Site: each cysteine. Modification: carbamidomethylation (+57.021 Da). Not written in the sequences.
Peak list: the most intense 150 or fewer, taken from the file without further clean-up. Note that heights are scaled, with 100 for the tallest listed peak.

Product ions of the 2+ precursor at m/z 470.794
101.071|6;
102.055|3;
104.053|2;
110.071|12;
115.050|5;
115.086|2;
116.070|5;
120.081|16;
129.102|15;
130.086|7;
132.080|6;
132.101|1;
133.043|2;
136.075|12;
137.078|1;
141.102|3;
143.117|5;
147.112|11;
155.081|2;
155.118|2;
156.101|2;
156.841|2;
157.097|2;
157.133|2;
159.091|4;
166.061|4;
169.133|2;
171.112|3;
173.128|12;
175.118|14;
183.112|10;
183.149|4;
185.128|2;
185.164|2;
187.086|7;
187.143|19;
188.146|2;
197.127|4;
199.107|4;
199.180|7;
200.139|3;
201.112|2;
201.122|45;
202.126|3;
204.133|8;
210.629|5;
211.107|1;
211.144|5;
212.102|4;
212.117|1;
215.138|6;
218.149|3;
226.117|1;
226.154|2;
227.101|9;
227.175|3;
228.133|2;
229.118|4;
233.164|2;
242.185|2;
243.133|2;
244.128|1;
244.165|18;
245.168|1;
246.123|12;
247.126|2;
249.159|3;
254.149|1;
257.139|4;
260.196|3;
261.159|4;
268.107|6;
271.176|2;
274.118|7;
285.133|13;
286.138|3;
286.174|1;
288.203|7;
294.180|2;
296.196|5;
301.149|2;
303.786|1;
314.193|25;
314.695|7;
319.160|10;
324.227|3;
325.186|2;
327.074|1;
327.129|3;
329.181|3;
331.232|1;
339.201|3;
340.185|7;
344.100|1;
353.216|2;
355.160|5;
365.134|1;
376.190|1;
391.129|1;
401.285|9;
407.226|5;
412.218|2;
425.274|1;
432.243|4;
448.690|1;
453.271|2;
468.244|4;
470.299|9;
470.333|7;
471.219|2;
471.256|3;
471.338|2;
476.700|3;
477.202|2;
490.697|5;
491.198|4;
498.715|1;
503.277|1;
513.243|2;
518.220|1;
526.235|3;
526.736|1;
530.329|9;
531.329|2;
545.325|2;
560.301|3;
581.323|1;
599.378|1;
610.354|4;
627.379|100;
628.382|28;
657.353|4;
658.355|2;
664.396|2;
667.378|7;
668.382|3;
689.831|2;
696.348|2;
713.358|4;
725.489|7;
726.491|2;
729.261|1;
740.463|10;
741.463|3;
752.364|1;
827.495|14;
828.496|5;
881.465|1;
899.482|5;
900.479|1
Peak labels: y1 175.118, y2 288.203, y3 401.285, y4 530.329, y5 627.379, y5²⁺ 314.193, y6 740.463, y7 827.495, b2 201.122, y2-NH3 271.176, y5-NH3 610.354, b2-H2O 183.112, b3-H2O 296.196, a2 173.128, int IPE 340.185, int IPEI 453.271, imm. E 102.055, b2 isotope 202.126, y5²⁺ isotope 314.695, y4 isotope 531.329, y5 isotope 628.382, y6 isotope 741.463, y7 isotope 828.496
Best hit: LSIPEIIR
Assignment confidence: very high, 99%
Competing matches: none in contention
Calculated monoisotopic mass: 939.5753 Da; Explained intensity: 40%; Backbone bonds with an ion: 7 of 7; Source protein: Pyruvate carboxylase (LOC116302224, A0A6P8IKJ8); Measured neutral mass: 939.573 Da; Termini: one end was not made by the enzyme; Stretches of unproven order: none

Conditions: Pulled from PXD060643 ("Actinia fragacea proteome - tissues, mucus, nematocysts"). The sample analysed here came from Actinia fragacea. Recorded for this sample: extract: SDT buffer protein extract, trypsin digest. Proteins were proteolysed with trypsin. Setup: Q Exactive HF, HCD.